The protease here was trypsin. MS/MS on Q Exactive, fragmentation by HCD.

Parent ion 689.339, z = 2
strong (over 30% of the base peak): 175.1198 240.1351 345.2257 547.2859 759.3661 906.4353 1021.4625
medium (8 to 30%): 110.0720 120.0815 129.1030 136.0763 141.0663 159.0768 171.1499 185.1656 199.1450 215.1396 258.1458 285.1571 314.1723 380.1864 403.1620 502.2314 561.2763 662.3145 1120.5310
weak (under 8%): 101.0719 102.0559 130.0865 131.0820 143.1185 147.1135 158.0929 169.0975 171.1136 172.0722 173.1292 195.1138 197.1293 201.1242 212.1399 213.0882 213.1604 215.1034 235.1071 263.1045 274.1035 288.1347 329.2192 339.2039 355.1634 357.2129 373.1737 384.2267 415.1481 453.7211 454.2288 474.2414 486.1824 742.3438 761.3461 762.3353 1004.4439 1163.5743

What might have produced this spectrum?
GTVVDFPN[+0.9840]SDAVR
Reliability: very strong, 99%

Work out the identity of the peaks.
[(120.0815, "F immonium"), (131.0820, "a2"), (141.0663, "b2-H2O"), (143.1185, "int AV-CO"), (158.0929, "y1-NH3"), (159.0768, "b2"), (171.1136, "int AV"), (171.1499, "int VV-CO"), (173.1292, "int TV-CO"), (175.1198, "y1"), (199.1450, "int VV"), (201.1242, "int TV"), (213.0882, "int PN[+0.9840]"), (215.1034, "int VD"), (235.1071, "int DF-CO"), (240.1351, "b3-H2O"), (258.1458, "b3"), (263.1045, "int DF"), (274.1035, "int SDA"), (314.1723, "int VVD"), (329.2192, "a4"), (339.2039, "b4-H2O"), (345.2257, "y3"), (357.2129, "b4"), (373.1737, "int SDAV"), (380.1864, "y7++"), (415.1481, "int PN[+0.9840]SD"), (453.7211, "y8++"), (454.2288, "b5-H2O"), (486.1824, "int PN[+0.9840]SDA"), (502.2314, "y9-H2O++"), (547.2859, "y5"), (662.3145, "y6"), (742.3438, "y7-NH3"), (759.3661, "y7"), (906.4353, "y8"), (1004.4439, "y9-NH3"), (1021.4625, "y9"), (1120.5310, "y10")]

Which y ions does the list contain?
y1, y3, y5, y6, y7, y8, y9 and y10.

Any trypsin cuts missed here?
Zero missed sites.

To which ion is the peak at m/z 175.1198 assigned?
At m/z 175.1198: y1, corresponding to the last residue (R), charge 1+.

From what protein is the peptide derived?
Rhamnogalacturonan lyase domain-containing protein (kustd1699, Q1PZD9, Kuenenia stuttgartiensis), residues 142 to 154 (shared; other genes: 3).